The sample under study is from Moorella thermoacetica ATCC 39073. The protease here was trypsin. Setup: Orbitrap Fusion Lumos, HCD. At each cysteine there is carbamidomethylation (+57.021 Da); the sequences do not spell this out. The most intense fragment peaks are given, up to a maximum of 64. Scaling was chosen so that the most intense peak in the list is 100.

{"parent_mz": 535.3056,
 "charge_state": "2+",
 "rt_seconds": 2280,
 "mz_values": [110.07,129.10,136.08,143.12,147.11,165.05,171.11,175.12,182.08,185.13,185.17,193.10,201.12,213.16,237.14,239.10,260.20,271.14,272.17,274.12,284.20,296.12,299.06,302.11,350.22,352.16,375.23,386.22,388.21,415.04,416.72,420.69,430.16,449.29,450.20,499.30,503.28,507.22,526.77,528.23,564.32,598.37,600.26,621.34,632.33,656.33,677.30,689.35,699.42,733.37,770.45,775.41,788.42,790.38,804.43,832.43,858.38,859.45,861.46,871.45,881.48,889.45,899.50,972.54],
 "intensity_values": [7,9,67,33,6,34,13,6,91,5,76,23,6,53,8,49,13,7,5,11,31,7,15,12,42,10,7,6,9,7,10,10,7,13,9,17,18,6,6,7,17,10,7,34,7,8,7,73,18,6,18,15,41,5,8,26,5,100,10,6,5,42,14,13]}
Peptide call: GIEATVINPR [high]
Theoretical neutral mass: 1068.5928 Da
Precursor error: +3.6 ppm
Intensity explained: 11%
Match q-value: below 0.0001
Stretches of unproven order: G1-I2
Identified fragments: y1 (175.12), y2 (272.17), y3 (386.22), y4 (499.30), y5 (598.37), y6 (699.42), y7 (770.45), y8 (899.50), b2 (171.11), y8-H2O (881.48), a2 (143.12)